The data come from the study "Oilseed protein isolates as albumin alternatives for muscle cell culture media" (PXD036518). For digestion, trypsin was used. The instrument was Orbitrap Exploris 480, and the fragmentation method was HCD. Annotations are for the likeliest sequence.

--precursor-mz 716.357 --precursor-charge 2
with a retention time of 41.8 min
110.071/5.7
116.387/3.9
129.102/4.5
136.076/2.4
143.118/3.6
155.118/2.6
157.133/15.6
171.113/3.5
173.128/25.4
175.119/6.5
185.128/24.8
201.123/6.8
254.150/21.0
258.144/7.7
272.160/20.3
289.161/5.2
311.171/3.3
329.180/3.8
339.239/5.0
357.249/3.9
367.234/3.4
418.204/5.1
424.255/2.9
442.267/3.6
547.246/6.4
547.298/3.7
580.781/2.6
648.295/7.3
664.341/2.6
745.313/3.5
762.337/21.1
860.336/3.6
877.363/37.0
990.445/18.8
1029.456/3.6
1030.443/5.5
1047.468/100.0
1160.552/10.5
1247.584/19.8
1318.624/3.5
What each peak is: [(175.119, "y1+ +R"), (289.161, "y2+ +N"), (418.204, "y3+ +E"), (547.246, "y4+ +E"), (648.295, "y5+ +T"), (762.337, "y6+ +N"), (877.363, "y7+ +D"), (990.445, "y8+ +L"), (1047.468, "y9+ +G"), (1160.552, "y10+ +I"), (580.781, "y10++"), (1247.584, "y11+ +S"), (1318.624, "y12+ +A"), (185.128, "b2+ +LA"), (272.160, "b3+ +S"), (442.267, "b5+ +IG"), (745.313, "y6-NH3+"), (860.336, "y7-NH3+"), (1029.456, "y9-H2O+"), (1030.443, "y9-NH3+"), (254.150, "b3-H2O+"), (367.234, "b4-H2O+"), (424.255, "b5-H2O+"), (157.133, "a2+"), (143.118, "int. IG-CO"), (171.113, "int. IG"), (173.128, "int. SI-CO"), (201.123, "int. SI"), (258.144, "int. SIG"), (329.180, "int. ASIG")]
Call: LASIGLDNTEENR
Confidence: firm
PTMs: none
Elemental formula: C58H98N18O24
Calculated mass: 1430.7001 Da
Matched intensity: 91%
Bonds covered: 12 of 12
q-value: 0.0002
Observed mass: 1430.699 Da